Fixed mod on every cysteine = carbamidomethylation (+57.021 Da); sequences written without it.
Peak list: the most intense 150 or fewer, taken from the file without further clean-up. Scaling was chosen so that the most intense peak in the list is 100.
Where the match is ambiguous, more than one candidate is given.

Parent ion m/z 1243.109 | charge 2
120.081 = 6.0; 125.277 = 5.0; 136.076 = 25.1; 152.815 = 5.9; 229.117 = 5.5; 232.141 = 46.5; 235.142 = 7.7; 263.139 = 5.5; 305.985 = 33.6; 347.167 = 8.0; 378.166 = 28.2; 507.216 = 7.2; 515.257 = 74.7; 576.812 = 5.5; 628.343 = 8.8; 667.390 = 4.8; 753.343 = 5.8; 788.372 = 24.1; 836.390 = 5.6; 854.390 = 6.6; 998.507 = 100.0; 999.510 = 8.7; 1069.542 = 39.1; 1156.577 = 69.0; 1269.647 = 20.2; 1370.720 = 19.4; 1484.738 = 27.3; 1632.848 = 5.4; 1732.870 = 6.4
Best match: VDYVEFTFNTLSAPICLPADGR, confident
Mods: only the fixed ones; Protein: Exosporium cysteine rich protein (CdeC, Q18AS2); Protein positions: 285-306; Residues whose order the peaks leave open: V1-Y3, V4-F6, P14-I15, P18-A19, G21-R22
What each peak is: 998.51 y9, 515.26 y5, 1156.58 y11, 232.14 y2, 1069.54 y10, 378.17 b3, 1484.74 y14, 136.08 imm Y, 788.37 y7, 1269.65 y12, 1370.72 y13, 628.34 y6, 999.51 y9 isotope, 347.17 y3, 235.14 internal YV-CO, 854.39 b7, 1732.87 y16, 120.08 imm F, 753.34 b6, 836.39 b7-H2O, 229.12 internal VE, 263.14 internal YV

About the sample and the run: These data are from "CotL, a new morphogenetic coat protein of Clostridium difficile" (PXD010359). Derived from Clostridioides difficile 630. The study characterises CotL, a spore coat protein of Clostridioides difficile needed for assembly of the spore coat and exosporium. Shotgun proteomics of purified spores was used to identify spore proteins. Only one run, from strain 630 spores, is deposited here. Experimental condition: strain: 630; material: spores; extract: total spore proteins, urea 8 M. Enzymatic digestion was performed using trypsin. Which instrument and fragmentation? Q Exactive HF and HCD.